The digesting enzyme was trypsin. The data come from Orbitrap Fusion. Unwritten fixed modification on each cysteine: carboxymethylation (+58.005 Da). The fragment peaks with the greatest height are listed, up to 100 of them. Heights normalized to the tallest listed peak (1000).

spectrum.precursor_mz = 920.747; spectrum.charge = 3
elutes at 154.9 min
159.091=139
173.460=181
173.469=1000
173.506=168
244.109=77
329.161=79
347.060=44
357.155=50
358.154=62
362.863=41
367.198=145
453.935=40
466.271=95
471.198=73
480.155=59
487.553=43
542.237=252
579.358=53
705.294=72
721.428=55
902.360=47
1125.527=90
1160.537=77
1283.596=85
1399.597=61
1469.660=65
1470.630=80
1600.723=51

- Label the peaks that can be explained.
  367.198: y3 | 466.271: y4 | 579.358: y5 | 721.428: y7 | 1125.527: y10 | 1283.596: y12 | 1469.660: y14 | 1600.723: y15 | 357.155: b3 | 471.198: b4 | 542.237: b5 | 705.294: b6 | 1160.537: b10 | 329.161: a3 | 244.109: int(GW) | 358.154: int(GWN) | 159.091: W immonium

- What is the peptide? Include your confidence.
  [Acetyl]-AGWNAYIDNLMADGTCQDAAIVGYK (confidence 99%)

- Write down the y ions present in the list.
  y3, y4, y5, y7, y10, y12, y14 and y15.

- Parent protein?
  Profilin (PFN1, F1RFY1), residues 85 to 109; it is shared, with other genes numbering 1.

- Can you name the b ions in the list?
  b3, b4, b5, b6 and b10.